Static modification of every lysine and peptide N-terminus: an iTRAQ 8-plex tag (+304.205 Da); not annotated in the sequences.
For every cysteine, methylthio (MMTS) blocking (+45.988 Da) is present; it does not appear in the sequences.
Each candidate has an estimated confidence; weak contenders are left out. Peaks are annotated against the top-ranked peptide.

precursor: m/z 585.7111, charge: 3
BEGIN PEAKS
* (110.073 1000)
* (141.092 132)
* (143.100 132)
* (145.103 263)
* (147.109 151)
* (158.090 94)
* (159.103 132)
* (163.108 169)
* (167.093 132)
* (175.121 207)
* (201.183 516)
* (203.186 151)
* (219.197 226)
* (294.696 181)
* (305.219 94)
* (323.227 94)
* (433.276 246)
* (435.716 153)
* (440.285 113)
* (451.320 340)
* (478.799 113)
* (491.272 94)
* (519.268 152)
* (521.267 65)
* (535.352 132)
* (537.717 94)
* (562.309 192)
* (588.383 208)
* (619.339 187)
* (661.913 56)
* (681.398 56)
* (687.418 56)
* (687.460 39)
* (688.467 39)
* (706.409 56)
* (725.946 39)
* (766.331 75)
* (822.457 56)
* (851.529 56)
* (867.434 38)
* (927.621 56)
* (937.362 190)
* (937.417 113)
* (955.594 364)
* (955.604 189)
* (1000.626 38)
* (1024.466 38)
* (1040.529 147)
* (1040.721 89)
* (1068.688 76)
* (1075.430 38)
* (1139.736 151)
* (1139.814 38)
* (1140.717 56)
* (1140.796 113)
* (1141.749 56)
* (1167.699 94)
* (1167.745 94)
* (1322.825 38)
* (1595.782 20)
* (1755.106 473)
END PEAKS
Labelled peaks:
y1 451.320
y2 588.383
y2^2 294.696
b6 955.604
b7 1068.688
b8 1167.745
internal VINI 440.285
imm. H 110.073
Suggested sequence: ARPVINIVHK
Confidence: 90%
Runners-up: none
Modifications: only the fixed ones
Formula: C66[13C]14H139N23[15N]2O18
Monoisotopic mass: 1754.1140 Da
Precursor error: -1.5 ppm
Intensity explained: 25%
Backbone bonds with an ion: 4 of 9
Taxon: Homo sapiens
Precursor neutral mass: 1754.111 Da

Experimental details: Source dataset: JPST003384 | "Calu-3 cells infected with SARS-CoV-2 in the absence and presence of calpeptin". Source species: Homo sapiens. Cell lysate proteins digested and fractionated (apparently cation exchange, CEX fractions); 85 min LC gradient on a TripleTOF 5600. Experimental condition: strain: Calu-3; material: cells. Digestion enzyme: trypsin. Recorded on TripleTOF 5600.